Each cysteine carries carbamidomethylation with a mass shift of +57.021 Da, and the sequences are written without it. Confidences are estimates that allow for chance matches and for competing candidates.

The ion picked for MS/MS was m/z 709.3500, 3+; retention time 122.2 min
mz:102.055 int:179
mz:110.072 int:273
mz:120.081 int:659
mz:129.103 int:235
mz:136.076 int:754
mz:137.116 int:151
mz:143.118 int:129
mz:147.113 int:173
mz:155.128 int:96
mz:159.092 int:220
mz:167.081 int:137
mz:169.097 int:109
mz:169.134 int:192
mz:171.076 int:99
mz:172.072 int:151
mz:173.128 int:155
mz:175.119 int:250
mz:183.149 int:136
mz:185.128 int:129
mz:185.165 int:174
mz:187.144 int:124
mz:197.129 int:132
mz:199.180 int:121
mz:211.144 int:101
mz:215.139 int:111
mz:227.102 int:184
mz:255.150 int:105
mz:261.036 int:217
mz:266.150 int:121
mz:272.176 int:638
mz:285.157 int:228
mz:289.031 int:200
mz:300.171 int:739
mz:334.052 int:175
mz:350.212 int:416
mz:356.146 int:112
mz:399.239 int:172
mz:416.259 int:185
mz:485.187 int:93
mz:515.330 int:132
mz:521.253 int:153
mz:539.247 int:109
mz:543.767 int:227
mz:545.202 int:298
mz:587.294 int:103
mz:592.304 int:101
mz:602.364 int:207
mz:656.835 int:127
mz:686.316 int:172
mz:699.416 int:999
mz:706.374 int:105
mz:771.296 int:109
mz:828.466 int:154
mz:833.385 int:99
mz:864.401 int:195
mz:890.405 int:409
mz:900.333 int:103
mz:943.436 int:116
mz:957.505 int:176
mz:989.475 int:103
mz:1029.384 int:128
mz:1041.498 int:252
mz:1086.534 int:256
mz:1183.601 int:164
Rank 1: WIVPGGGM[+15.9949]EPEEEPSVAAVR (near certain)
Modified residues: oxidation on M8
Monoisotopic mass: 2125.0150 Da
Share of listed intensity explained: 48%
Species: Homo sapiens
Neutral mass: 2125.028 Da
Order not shown by the fragments: W1-I2, P4-E9, A17-V19
What each peak is:
102.055,immonium E
159.092,immonium W
169.134,internal VP-CO
172.072,internal GGG
175.119,y1
197.129,internal VP
227.102,internal EP
272.176,a2
300.171,b2
350.212,y7 2+
356.146,internal EPE
399.239,b3
416.259,y4
485.187,internal EPEE
515.330,y5
545.202,internal PGGGM[+15.9949]E
592.304,y11 2+
602.364,y6
699.416,y7
828.466,y8
864.401,y17 2+
943.436,b9
957.505,y9
1086.534,y10
1183.601,y11

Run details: The sample was obtained from Homo sapiens. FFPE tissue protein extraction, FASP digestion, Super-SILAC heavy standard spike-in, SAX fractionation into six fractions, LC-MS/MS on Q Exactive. The protein sample was treated with trypsin for digestion. The fragments were produced by HCD.